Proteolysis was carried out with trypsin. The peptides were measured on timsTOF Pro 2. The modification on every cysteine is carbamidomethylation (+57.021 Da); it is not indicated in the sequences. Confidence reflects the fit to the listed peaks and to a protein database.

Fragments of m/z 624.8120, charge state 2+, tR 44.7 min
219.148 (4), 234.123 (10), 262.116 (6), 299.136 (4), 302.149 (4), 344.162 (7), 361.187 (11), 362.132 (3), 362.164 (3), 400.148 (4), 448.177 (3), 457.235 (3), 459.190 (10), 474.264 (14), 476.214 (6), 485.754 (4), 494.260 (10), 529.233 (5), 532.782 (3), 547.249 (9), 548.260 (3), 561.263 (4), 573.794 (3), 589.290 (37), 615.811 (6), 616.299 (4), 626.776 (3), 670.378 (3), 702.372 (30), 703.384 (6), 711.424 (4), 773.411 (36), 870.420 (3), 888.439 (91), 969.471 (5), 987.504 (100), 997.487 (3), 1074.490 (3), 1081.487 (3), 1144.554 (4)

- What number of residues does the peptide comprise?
  The peptide has 11 residues.

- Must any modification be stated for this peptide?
  Modifications to report: none.

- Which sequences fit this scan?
  NFVDALDALDR - 0.99

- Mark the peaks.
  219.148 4 unassigned
234.123 10 a2
262.116 6 b2
299.136 4 unassigned
302.149 4 unassigned
344.162 7 b3-NH3
361.187 11 b3
362.132 3 unassigned
362.164 3 unassigned
400.148 4 unassigned
448.177 3 unassigned
457.235 3 y4-NH3
459.190 10 b4-NH3
474.264 14 y4
476.214 6 b4
485.754 4 unassigned
494.260 10 y9++
529.233 5 b5-H2O
532.782 3 unassigned
547.249 9 b5
548.260 3 unassigned
561.263 4 unassigned
573.794 3 unassigned
589.290 37 y5
615.811 6 parent-H2O++
616.299 4 parent-NH3++
626.776 3 unassigned
670.378 3 unassigned
702.372 30 y6
703.384 6 unassigned
711.424 4 unassigned
773.411 36 y7
870.420 3 y8-H2O
888.439 91 y8
969.471 5 unassigned
987.504 100 y9
997.487 3 unassigned
1074.490 3 b10
1081.487 3 unassigned
1144.554 4 unassigned

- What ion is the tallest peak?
  m/z: 987.504 | Ion: y9 | Description: the last 9 residues (VDALDALDR), charge 1+

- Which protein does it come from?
  Portal protein (11, Q9B0B0), residues 314 to 324.

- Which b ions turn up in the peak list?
  b2, b3, b4, b5 and b10.